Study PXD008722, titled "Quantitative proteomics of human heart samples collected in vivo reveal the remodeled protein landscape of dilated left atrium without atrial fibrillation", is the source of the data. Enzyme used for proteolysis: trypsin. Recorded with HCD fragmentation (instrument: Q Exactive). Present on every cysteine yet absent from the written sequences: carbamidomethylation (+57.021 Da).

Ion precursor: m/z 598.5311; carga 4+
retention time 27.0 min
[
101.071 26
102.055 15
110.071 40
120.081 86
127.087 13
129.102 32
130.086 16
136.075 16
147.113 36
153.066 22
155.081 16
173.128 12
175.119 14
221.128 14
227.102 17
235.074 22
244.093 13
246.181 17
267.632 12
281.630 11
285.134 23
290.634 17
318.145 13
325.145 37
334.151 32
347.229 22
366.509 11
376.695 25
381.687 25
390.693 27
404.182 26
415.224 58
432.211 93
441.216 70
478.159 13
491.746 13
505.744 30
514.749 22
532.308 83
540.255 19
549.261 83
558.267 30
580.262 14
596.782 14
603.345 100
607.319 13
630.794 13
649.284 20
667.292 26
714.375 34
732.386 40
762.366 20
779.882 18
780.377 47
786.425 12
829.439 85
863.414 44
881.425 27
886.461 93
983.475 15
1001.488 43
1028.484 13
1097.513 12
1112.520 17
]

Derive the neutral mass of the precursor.
The m/z less the proton mass (1.00728), all multiplied by 4, is 2390.095 Da.

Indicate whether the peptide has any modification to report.
Yes: oxidation on M11.

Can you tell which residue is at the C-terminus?
It is lysine (K).

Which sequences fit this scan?
HFHGTSLTFSM[Oxidation]QDGPEAGQTVK
ID confidence: firm, 99%
Alternative assignments: none

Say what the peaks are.
- Imm-Q, 101.071
- Imm-E, 102.055
- Imm-H, 110.071
- Imm-F, 120.081
- int. GP-CO, 127.087
- y1-H2O, 129.102
- y1-NH3, 130.086
- y1, 147.113
- int. GP, 155.081
- int. PE, 227.102
- int. SM[Oxidation], 235.074
- int. QD, 244.093
- y2, 246.181
- b5-H2O++, 281.630
- b2, 285.134
- b5++, 290.634
- b6-H2O++, 325.145
- b6++, 334.151
- y3, 347.229
- b7-H2O++, 381.687
- b7++, 390.693
- b3-H2O, 404.182
- y8++, 415.224
- b8-H2O++, 432.211
- b8++, 441.216
- int. SM[Oxidation]QD, 478.159
- b9-H2O++, 505.744
- b9++, 514.749
- y5, 532.308
- b10-H2O++, 549.261
- b10++, 558.267
- b5, 580.262
- y6, 603.345
- b6-H2O, 649.284
- b6, 667.292
- y7-H2O, 714.375
- y7, 732.386
- b7-H2O, 762.366
- b7, 780.377
- y8, 829.439
- b8-H2O, 863.414
- b8, 881.425
- y9, 886.461
- y10-H2O, 983.475
- y10, 1001.488
- b9, 1028.484
- b10-H2O, 1097.513
- y11-NH3, 1112.520